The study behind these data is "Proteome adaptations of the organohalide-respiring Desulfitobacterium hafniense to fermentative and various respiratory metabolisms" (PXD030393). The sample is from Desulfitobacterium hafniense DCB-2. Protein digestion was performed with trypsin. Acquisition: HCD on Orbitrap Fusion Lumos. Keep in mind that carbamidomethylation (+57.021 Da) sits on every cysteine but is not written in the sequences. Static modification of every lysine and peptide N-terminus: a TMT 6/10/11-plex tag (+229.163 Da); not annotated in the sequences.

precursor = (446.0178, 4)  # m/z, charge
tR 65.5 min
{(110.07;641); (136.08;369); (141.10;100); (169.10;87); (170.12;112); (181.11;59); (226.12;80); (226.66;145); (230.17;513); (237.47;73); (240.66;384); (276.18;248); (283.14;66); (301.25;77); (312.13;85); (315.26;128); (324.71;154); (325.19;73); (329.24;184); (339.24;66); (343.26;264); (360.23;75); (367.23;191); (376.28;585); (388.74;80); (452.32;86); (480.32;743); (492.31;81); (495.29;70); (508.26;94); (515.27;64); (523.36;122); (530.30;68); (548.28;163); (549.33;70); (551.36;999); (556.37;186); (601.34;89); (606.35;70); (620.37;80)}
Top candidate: HNPAITTEAQIK, probability 0.90
Elemental formula: C73[13C]8H135N19[15N]2O23
Precursor error: +9.6 ppm
Matched intensity: 26%
Bond coverage: 3 of 11
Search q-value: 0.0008
From protein: Copper-exporting P-type ATPase (Dhaf_3727, B8FRI3)
Position in protein: 131-142
Taxon: Desulfitobacterium hafniense
Marked peaks:
m/z 110.07: H immonium
m/z 230.17: whole tag
m/z 325.19: b4++
m/z 339.24: a1+
m/z 367.23: b1+
m/z 376.28: y1+